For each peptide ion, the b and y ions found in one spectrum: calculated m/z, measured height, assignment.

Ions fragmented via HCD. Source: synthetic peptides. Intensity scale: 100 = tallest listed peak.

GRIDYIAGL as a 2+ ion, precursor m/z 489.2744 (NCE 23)
132.102 29 y1
189.123 71 y2
214.130 1 b2
260.160 26 y3
359.698 4 b6²⁺
373.245 2 y4
395.216 6 b7²⁺
423.727 5 b8²⁺
442.241 4 b4
460.764 1 y8²⁺
605.304 17 b5
718.388 75 b6
789.425 100 b7
846.447 46 b8

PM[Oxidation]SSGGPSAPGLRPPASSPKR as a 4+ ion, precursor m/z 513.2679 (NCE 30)
175.119 3 y1
200.637 1 y3²⁺
245.095 3 b2
332.127 1 b3
371.714 1 y7²⁺
400.267 1 y3
419.159 1 b4
420.240 1 y8²⁺
421.582 53 y12³⁺
445.261 2 y13³⁺
476.181 1 b5
487.299 1 y4
498.291 1 y9²⁺
506.623 2 y15³⁺
525.630 1 y16³⁺
533.202 10 b6
554.833 1 y10²⁺
574.331 2 y5
583.344 13 y11²⁺
631.870 100 y12²⁺
654.822 1 b14²⁺
667.389 9 y13²⁺
710.905 9 y14²⁺
717.287 4 b8
759.431 1 y15²⁺
787.942 1 y16²⁺
788.324 3 b9
816.452 1 y17²⁺
839.473 1 y8

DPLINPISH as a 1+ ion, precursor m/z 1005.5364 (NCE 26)
156.077 5 y1
213.087 1 b2
243.109 14 y2
326.171 20 b3
356.193 2 y3
439.255 15 b4
453.246 100 y4
553.298 33 b5
567.289 61 y5
650.351 12 b6
680.373 15 y6
763.435 19 b7
793.457 7 y7
850.467 22 b8
890.509 90 y8

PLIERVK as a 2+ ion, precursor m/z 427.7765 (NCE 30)
147.113 15 y1
211.144 35 b2
324.228 3 b3
379.250 6 y6²⁺
402.282 6 y3
531.325 25 y4
644.409 100 y5
757.493 57 y6

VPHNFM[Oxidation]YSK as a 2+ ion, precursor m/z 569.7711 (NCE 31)
147.113 25 y1
197.128 12 b2
234.145 10 y2
334.187 3 b3
397.208 10 y3
471.711 100 y7²⁺
520.237 88 y8²⁺
544.244 3 y4
691.312 10 y5
805.355 37 y6
942.414 31 y7
1039.467 3 y8

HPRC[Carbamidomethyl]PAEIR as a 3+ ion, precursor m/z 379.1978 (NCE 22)
175.119 2 y1
235.119 1 b2
276.129 3 b4²⁺
288.203 9 y2
293.171 1 y5²⁺
360.174 2 b6²⁺
417.246 2 y3
424.695 6 b7²⁺
451.237 2 y7²⁺
481.237 1 b8²⁺
488.283 1 y4
499.764 100 y8²⁺
585.336 2 y5
745.366 1 y6

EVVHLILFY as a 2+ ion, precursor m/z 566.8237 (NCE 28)
182.081 100 y1
229.118 1 b2
329.150 55 y2
346.211 2 b6²⁺
402.753 3 b7²⁺
442.234 3 y3
465.246 8 b4
476.287 1 b8²⁺
578.330 26 b5
691.414 54 b6
804.498 99 b7
904.529 2 y7
951.566 40 b8

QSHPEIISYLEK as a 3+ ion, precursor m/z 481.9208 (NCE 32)
147.113 24 y1
276.155 28 y2
276.655 1 y4²⁺
290.130 7 b5²⁺
320.171 2 y5²⁺
346.672 2 b6²⁺
353.157 15 b3
376.713 2 y6²⁺
389.239 32 y3
450.210 1 b4
546.303 11 y9²⁺
552.303 26 y4
579.252 20 b5
614.832 1 y10²⁺
639.335 100 y5
649.325 2 b11²⁺
658.348 3 y11²⁺
692.336 25 b6
752.419 30 y6
805.420 2 b7
865.503 13 y7
892.452 1 b8
994.546 5 y8
1055.516 1 b9
1091.598 14 y9

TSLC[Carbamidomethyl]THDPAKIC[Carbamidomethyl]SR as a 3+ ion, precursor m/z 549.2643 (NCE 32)
175.119 5 y1
189.087 33 b2
262.151 5 y2
268.136 3 y4²⁺
302.171 3 b3
332.184 13 y5²⁺
367.703 5 y6²⁺
408.171 1 b7²⁺
416.229 100 y7²⁺
422.182 27 y3
462.202 3 b4
473.742 9 y8²⁺
535.266 48 y4
542.272 30 y9²⁺
556.264 2 b10²⁺
592.796 43 y10²⁺
663.361 25 y5
672.811 98 y11²⁺
700.308 1 b6
729.353 71 y12²⁺
734.398 14 y6
772.869 40 y13²⁺
815.335 24 b7
831.451 79 y7
946.477 20 y8
983.425 5 b9
1083.536 4 y9
1184.584 3 y10

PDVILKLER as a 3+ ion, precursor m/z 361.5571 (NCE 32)
175.119 60 y1
209.126 2 y3²⁺
213.087 80 b2
273.174 8 y4²⁺
304.162 33 y2
312.155 97 b3
329.716 10 y5²⁺
386.258 10 y6²⁺
417.246 100 y3
425.239 13 b4
435.792 3 y7²⁺
493.306 5 y8²⁺
538.324 1 b5
545.341 75 y4
658.425 67 y5
771.509 27 y6
870.577 1 y7

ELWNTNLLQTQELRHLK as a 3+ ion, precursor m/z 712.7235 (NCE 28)
147.113 12 y1
243.134 16 b2
260.197 5 y2
397.256 5 y3
429.213 4 b3
512.799 4 y8²⁺
576.828 11 y9²⁺
633.370 14 y10²⁺
666.441 3 y5
689.912 19 y11²⁺
746.933 35 y12²⁺
795.484 3 y6
797.457 54 y13²⁺
854.479 100 y14²⁺
923.542 4 y7
947.518 66 y15²⁺
1024.590 10 y8
1152.648 7 y9
1265.732 6 y10